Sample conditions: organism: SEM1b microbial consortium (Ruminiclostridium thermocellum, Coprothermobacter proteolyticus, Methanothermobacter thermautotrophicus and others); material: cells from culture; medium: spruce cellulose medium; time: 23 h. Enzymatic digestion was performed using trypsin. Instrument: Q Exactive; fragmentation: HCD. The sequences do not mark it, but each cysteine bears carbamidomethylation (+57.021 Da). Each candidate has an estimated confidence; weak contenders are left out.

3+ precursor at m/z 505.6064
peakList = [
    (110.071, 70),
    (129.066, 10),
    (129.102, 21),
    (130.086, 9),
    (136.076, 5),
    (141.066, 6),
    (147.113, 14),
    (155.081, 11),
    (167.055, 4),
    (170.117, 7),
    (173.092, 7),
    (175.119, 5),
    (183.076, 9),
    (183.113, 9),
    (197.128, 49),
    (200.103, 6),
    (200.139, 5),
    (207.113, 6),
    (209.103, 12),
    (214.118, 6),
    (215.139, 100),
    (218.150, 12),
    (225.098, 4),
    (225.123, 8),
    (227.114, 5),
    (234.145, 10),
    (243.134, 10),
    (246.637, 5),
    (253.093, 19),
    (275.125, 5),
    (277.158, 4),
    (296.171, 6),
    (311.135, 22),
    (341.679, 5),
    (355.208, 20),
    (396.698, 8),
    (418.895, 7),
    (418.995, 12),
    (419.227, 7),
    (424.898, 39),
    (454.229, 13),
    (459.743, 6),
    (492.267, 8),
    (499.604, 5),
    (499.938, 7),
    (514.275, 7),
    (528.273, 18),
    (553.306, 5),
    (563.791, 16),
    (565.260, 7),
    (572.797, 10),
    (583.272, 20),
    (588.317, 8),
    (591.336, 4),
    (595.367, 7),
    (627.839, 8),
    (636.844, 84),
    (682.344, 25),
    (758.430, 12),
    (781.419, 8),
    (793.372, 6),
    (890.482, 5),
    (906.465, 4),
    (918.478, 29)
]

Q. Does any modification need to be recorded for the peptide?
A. No, none.

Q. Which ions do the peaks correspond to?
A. y1 at 147.113, y2 at 218.150, y3 at 355.208, y4 at 492.267, y4(2+) at 246.637, y5 at 591.336, y5(2+) at 296.171, y10(2+) at 588.317, y11(2+) at 636.844, y11(3+) at 424.898, b2 at 243.134, y1-H2O at 129.102, y1-NH3 at 130.086, y2-H2O at 200.139, y11-H2O(2+) at 627.839, b2-H2O at 225.123, b8-H2O at 906.465, b8-NH3(2+) at 454.229, a2 at 215.139, precursor-H2O(3+) at 499.604, int. HA at 209.103, int. HH at 275.125, int. PARVE at 553.306, imm(H) at 110.071, precursor-H2O(3+) M+1 at 499.938

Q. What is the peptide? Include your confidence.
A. ELPARVEEVHHAK
Conf.: almost certain